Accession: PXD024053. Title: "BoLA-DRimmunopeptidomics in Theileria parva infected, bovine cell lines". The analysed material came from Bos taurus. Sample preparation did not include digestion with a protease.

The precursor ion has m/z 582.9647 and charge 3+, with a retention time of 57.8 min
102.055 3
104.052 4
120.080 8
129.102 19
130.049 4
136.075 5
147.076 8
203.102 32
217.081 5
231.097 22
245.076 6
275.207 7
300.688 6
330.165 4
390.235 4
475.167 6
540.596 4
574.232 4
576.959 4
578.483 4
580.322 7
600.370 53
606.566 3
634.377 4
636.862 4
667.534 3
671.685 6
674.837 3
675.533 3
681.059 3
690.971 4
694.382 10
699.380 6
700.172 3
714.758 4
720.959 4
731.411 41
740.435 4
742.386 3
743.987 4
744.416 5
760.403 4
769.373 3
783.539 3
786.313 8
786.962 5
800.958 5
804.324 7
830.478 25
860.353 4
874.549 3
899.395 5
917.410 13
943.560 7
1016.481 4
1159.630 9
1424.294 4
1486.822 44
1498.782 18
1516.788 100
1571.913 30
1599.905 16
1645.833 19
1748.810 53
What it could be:
* TEEDISELVMPIDKK (prob. 99%)
Precursor mass error: -2.0 ppm | Explained intensity: 62% | Backbone bonds with an ion: 11 of 14 | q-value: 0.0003 | Precursor neutral mass: 1745.872 Da
What each peak is:
102.055 3 imm(E)
104.052 4 imm(M)
120.080 8 none
129.102 19 y1-H2O
130.049 4 none
136.075 5 none
147.076 8 none
203.102 32 a2
217.081 5 internal-SE
231.097 22 b2
245.076 6 internal-ED
275.207 7 y2
300.688 6 y5++
330.165 4 internal-ISE
390.235 4 y3
475.167 6 b4
540.596 4 none
574.232 4 none
576.959 4 p-H2O+++
578.483 4 none
580.322 7 y10++
600.370 53 y5
606.566 3 none
634.377 4 none
636.862 4 y11++
667.534 3 none
671.685 6 none
674.837 3 none
675.533 3 none
681.059 3 none
690.971 4 none
694.382 10 y12++
699.380 6 none
700.172 3 none
714.758 4 none
720.959 4 none
731.411 41 y6
740.435 4 none
742.386 3 none
743.987 4 none
744.416 5 none
760.403 4 none
769.373 3 none
783.539 3 none
786.313 8 b7-H2O
786.962 5 none
800.958 5 none
804.324 7 b7
830.478 25 y7
860.353 4 none
874.549 3 none
899.395 5 b8-H2O
917.410 13 b8
943.560 7 y8
1016.481 4 b9
1159.630 9 y10
1424.294 4 none
1486.822 44 none
1498.782 18 y13-H2O
1516.788 100 y13
1571.913 30 none
1599.905 16 none
1645.833 19 y14
1748.810 53 none